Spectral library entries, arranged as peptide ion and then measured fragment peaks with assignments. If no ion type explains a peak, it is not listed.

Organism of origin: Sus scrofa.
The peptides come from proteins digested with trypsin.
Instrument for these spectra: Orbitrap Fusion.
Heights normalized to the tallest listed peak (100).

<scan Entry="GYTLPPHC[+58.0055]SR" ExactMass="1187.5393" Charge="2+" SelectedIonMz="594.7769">
<mz>110.071 136.076 175.119 187.144 193.097 197.129 215.139 221.091 304.129 322.140 329.142 377.669 407.229 417.214 423.164 434.212 435.228 514.264 560.225 585.778 586.269 657.278 736.324 737.305 754.330 867.412 968.456</mz>
<intensity>1 3 3 3 11 2 2 6 23 30 5 45 2 6 1 3 1 1 3 2 1 14 3 4 100 6 5</intensity>
<assignment>"imm. H" "imm. Y" "y1" "internal TL-CO" "a2" "internal TL-H2O" "internal TL" "b2" "b3-H2O" "b3" "y5++" "y6++" "a4" "b4-H2O" "y3" "y7++" "b4" "b5-H2O" "y4" "p-H2O++" "p-NH3++" "y5" "y6-H2O" "y6-NH3" "y6" "y7" "y8"</assignment>
</scan>
Estimated probability: 0.99

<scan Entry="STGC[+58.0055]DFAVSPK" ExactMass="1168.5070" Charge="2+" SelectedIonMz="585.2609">
<mz>120.081 129.102 130.086 147.112 159.076 161.092 171.076 187.107 189.087 226.155 228.097 242.150 244.165 331.198 430.269 501.305 532.745 576.256 648.372 763.401 924.419 981.436</mz>
<intensity>2 6 3 9 5 31 11 15 32 3 11 3 20 41 7 18 3 16 17 27 18 100</intensity>
<assignment>"imm. F" "y1-H2O" "y1-NH3" "y1" "internal TG" "a2" "b2-H2O" "internal VS" "b2" "y2-H2O" "b3-H2O" "y5-H2O++" "y2" "y3" "y4" "y5" "y10-H2O++" "p-H2O++" "y6" "y7" "y8" "y9"</assignment>
</scan>
Estimated probability: 0.99